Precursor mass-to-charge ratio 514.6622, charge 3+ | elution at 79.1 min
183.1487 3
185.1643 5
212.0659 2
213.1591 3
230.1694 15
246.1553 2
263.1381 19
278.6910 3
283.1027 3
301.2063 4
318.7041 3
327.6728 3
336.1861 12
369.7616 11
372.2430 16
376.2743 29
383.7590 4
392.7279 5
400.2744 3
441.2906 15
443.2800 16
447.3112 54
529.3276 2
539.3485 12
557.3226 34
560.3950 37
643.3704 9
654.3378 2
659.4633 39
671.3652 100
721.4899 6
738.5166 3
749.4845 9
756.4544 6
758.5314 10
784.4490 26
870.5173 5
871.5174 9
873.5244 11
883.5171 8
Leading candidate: [TMT6plex]-AAANNLVVLAK[TMT6plex]
Match confidence: 99%
Also possible: none in contention
PTMs: a TMT 6/10/11-plex tag on the N-terminus and a TMT 6/10/11-plex tag on K11; Mass error: -3.8 ppm; Intensity explained: 75%; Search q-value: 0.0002; Protein match: SD10334p (unc-45, Q960B1); Residues: 164-174; Neutral mass: 1540.965 Da; Residues whose order the peaks leave open: none
What each peak is: LV-CO internal = 185.1643, LV internal = 213.1591, cleaved tag = 230.1694, b1 = 301.2063, b2 = 372.2430, y1 = 376.2743, b3 = 443.2800, y2 = 447.3112, a4 = 529.3276, b4 = 557.3226, y3 = 560.3950, a5 = 643.3704, b5-NH3 = 654.3378, y4 = 659.4633, b5 = 671.3652, a6 = 756.4544, y5 = 758.5314, b6 = 784.4490, b7 = 883.5171

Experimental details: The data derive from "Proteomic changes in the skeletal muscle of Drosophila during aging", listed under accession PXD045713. This sample is of Drosophila melanogaster origin. Protease for the digest: trypsin. Spectra were acquired by HCD fragmentation; the instrument was Orbitrap Fusion.